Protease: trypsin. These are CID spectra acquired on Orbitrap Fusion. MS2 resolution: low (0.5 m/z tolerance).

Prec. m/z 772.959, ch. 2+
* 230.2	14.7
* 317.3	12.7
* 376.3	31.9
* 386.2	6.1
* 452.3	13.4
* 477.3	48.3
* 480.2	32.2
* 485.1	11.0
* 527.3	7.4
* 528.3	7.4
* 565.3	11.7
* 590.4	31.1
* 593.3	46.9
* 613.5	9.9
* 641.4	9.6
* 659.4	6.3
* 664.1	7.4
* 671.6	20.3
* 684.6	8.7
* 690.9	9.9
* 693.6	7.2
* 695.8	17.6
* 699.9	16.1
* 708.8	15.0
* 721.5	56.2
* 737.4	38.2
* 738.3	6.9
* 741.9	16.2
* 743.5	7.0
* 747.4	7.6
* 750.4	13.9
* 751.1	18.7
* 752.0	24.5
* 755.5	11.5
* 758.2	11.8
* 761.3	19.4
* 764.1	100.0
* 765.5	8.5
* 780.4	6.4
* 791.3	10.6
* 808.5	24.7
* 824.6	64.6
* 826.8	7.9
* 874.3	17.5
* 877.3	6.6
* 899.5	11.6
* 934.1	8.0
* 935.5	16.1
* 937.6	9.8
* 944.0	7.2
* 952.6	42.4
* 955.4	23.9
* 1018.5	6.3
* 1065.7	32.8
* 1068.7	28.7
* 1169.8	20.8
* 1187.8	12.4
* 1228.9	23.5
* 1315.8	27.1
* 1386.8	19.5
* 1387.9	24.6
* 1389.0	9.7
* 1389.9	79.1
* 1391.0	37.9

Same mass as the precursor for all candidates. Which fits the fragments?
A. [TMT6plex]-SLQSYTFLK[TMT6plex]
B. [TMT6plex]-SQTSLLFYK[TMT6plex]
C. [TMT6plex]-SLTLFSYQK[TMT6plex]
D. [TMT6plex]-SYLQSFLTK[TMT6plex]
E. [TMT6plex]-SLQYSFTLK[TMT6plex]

Option D. In terms of matched b and y ions, the counts are 6 for A, 4 for B, 5 for C, 16 for D and 10 for E.

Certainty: very high, 99%
Matched peaks: 376.3 = y1, 477.3 = y2, 590.4 = y3, 737.4 = y4, 824.6 = y5, 952.6 = y6, 1065.7 = y7, 317.3 = b1, 480.2 = b2, 593.3 = b3, 721.5 = b4, 808.5 = b5, 955.4 = b6, 1068.7 = b7, 935.5 = y6-NH3, 937.6 = b6-H2O, 452.3 = a2, 565.3 = a3, 693.6 = a4, 780.4 = a5, 764.1 = prec-H2O 2+, 738.3 = y4 isotope